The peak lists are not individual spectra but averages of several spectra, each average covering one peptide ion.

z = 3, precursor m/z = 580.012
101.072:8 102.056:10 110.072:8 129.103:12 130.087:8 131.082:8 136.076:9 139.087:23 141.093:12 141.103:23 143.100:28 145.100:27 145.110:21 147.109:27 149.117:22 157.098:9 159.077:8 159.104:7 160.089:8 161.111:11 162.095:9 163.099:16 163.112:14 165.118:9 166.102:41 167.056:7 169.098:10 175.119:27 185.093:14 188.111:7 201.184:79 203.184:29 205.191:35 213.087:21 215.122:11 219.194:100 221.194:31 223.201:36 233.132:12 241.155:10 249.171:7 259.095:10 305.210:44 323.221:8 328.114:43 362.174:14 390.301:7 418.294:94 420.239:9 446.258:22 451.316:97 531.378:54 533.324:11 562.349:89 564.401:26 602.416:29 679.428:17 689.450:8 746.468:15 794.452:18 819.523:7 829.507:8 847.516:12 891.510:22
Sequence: [iTRAQ8plex]-LIASGTPDDLK[iTRAQ8plex]
Match confidence: very high, 99%
Modifications: an iTRAQ 8-plex tag on the N-terminus and an iTRAQ 8-plex tag on K11
Molecular formula: C63[13C]14H132N18[15N]2O24
Intensity explained: 35%
Species: Escherichia coli
Labelled peaks:
101.072 8 ?
102.056 10 ?
110.072 8 ?
129.103 12 ?
130.087 8 ?
131.082 8 ?
136.076 9 ?
139.087 23 ?
141.093 12 ?
141.103 23 ?
143.100 28 ?
145.100 27 ?
145.110 21 ?
147.109 27 ?
149.117 22 ?
157.098 9 ?
159.077 8 ?
159.104 7 ?
160.089 8 ?
161.111 11 ?
162.095 9 ?
163.099 16 ?
163.112 14 ?
165.118 9 ?
166.102 41 ?
167.056 7 ?
169.098 10 ?
175.119 27 ?
185.093 14 ?
188.111 7 ?
201.184 79 ?
203.184 29 ?
205.191 35 ?
213.087 21 ?
215.122 11 ?
219.194 100 ?
221.194 31 ?
223.201 36 ?
233.132 12 ?
241.155 10 ?
249.171 7 ?
259.095 10 ?
305.210 44 whole tag
323.221 8 ?
328.114 43 internal-PDD
362.174 14 ?
390.301 7 a1
418.294 94 b1
420.239 9 ?
446.258 22 y5^2
451.316 97 y1
531.378 54 b2
533.324 11 ?
562.349 89 ?
564.401 26 y2
602.416 29 b3
679.428 17 y3
689.450 8 b4
746.468 15 b5
794.452 18 y4
819.523 7 a6
829.507 8 b6-H2O
847.516 12 b6
891.510 22 y5

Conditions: Sample species: Escherichia coli. Fragmented using HCD.